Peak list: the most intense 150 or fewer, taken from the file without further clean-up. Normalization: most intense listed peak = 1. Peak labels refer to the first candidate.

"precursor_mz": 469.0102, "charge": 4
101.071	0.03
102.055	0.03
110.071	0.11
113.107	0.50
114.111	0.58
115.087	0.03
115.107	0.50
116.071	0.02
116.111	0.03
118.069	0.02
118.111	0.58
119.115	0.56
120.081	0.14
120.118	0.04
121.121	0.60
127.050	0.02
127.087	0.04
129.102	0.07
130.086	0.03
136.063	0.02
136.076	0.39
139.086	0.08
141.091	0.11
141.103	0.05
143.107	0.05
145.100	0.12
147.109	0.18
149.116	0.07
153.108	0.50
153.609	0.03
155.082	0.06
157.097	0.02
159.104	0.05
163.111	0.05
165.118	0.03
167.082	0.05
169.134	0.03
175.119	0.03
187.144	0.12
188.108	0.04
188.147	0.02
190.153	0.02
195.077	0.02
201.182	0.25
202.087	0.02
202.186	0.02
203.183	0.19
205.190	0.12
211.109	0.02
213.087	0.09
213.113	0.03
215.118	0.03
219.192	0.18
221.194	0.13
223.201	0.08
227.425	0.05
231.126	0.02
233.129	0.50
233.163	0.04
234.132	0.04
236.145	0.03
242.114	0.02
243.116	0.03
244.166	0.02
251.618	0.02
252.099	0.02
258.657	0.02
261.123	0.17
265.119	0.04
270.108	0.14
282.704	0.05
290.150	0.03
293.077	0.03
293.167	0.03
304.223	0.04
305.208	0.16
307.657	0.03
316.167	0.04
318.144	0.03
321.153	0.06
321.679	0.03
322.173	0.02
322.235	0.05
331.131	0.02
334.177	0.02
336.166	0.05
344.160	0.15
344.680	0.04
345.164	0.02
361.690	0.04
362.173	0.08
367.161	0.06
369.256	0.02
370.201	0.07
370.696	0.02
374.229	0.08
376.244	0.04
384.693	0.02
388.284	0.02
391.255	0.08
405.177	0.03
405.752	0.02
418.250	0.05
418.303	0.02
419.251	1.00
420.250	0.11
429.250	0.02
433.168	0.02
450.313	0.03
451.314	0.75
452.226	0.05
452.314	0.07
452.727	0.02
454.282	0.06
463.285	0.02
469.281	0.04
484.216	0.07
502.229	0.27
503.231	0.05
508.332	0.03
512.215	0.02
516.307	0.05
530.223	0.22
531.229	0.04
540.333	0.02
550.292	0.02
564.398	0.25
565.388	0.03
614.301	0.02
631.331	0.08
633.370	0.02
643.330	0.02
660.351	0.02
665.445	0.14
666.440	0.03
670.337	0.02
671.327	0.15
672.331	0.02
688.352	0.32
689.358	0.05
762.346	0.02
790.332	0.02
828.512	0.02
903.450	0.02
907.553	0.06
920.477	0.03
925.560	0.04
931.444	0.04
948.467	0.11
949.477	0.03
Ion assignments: 451.314 [y1], 564.398 [y2], 282.704 [y2(2+)], 665.445 [y3], 828.512 [y4], 925.560 [y5], 463.285 [y5(2+)], 419.251 [b1], 516.307 [b2], 631.331 [b3], 688.352 [b4], 948.467 [b6], 405.752 [y4-18(2+)], 907.553 [y5-18], 454.282 [y5-18(2+)], 614.301 [b3-17], 670.337 [b4-18], 671.327 [b4-17], 931.444 [b6-17], 391.255 [a1], 920.477 [a6], 270.108 [int PN(+0.98)G], 318.144 [int GPY], 367.161 [int PN(+0.98)GP], 433.168 [int N(+0.98)GPY], 530.223 [int PN(+0.98)GPY], 136.076 [Y immonium], 305.208 [cleaved tag], 113.107 [reporter ion], 114.111 [reporter ion], 115.107 [reporter ion], 116.111 [reporter ion], 118.111 [reporter ion], 119.115 [reporter ion], 120.118 [reporter ion], 121.121 [reporter ion], 420.250 [b1 isotope], 452.314 [y1 isotope], 531.229 [int PN(+0.98)GPY isotope], 672.331 [b4-17 isotope], 689.358 [b4 isotope], 949.477 [b6 isotope]
Leading candidate: (+304.21)-NPN(+0.98)GPYPYTLK(+304.21), 0.99
Mods: an iTRAQ 8-plex tag on the N-terminus, deamidation on N3 and an iTRAQ 8-plex tag on K11
Molecular formula: C73[13C]14H133N19[15N]2O24
Calculated mass: 1872.0243 Da
Bonds covered: 9 of 10
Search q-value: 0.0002
Order not shown by the fragments: P5-Y6

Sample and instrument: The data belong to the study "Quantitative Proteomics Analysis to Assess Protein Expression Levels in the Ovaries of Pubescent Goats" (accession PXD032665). The sample was obtained from Capra hircus. The sample: strain: Anhui white goat; material: ovary; itraq mix: prepubertal and pubertal ovaries. The proteins were cleaved with trypsin. Acquired on Q Exactive HF.